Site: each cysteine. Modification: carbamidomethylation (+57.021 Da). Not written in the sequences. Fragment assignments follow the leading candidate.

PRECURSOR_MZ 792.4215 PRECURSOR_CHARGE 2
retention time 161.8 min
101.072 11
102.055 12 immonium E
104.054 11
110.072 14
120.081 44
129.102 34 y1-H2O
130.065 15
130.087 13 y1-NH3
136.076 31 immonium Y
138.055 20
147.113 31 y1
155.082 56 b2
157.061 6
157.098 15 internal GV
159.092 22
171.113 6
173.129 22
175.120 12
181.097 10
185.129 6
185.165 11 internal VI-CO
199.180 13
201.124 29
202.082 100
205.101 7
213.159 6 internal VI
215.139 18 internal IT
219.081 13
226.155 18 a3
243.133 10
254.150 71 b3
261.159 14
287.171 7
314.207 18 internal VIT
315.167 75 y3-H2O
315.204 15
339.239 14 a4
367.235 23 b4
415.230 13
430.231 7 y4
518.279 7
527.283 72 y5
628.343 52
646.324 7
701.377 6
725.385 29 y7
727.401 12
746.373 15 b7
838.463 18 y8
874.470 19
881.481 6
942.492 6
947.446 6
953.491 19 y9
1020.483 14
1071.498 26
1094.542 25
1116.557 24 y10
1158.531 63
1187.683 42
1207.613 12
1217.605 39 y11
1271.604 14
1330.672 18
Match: PGVITYDLPTPPGEK
Assignment confidence: almost certain
Error: +2.6 ppm
Explained intensity: 47%
From protein: Valine--tRNA ligase (VARS1, P26640)
Protein positions: 275-289
Observed mass: 1582.828 Da
Residues the ladder does not order: P1-G2, P9-T10, P12-E14

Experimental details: Taxon: Homo sapiens. The sample: material: cell line; strain: OVISE. Which fragmentation method? HCD.